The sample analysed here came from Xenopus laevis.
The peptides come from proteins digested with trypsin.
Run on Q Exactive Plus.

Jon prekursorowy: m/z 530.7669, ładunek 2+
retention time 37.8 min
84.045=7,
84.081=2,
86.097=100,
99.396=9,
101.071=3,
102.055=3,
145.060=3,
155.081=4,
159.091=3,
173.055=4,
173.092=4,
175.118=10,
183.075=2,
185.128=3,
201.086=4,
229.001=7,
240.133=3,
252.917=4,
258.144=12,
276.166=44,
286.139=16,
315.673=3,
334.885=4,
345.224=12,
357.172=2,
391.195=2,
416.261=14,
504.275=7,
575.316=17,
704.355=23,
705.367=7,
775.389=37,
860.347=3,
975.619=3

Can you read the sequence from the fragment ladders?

A neutral mass of 1059.519 Da follows from the precursor at m/z 530.7669 with charge 2+.

y ions in order from the C-terminus, measured from water plus a proton (19.018):
y1 175.118: +156.100 = R
y2 276.166: +101.048 = T
y3 391.195: +115.029 = D
y4 504.275: +113.080 = L/I
y5 575.316: +71.041 = A
y6 704.355: +129.039 = E
y7 775.389: +71.034 = A
Step from the final y ion to the whole peptide (MH+): 285.14 = a gap, perhaps E + R, or V + W

The b ions, taken from the N-terminus, build up from a proton (1.007):
b2 173.055: +172.048 = a gap, perhaps D + G
b3 286.139: +113.084 = L/I
b4 357.172: +71.033 = A

Putting the steps together: <172.048>LAEALDTR. This is not a full sequence. Mass does not tell L from I, so L stands for either.

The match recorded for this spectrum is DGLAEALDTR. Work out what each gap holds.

The gap of 172.048 is DG, calculated 172.048.
Calculated mass 1059.520 Da; observed 1059.519 Da.

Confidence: very high
Labelled peaks: 86.097 L/I immonium, 276.166 y2, 775.389 y7, 704.355 y6, 575.316 y5, 286.139 b3, 258.144 a3, 175.118 y1, 84.045 E-H2O immonium, 504.275 y4, 173.055 b2, 173.092 internal-AE-CO, 201.086 internal-AE, 145.060 a2, 102.055 E immonium, 185.128 internal-LA, 357.172 b4, 391.195 y3, 183.075 internal-AE-H2O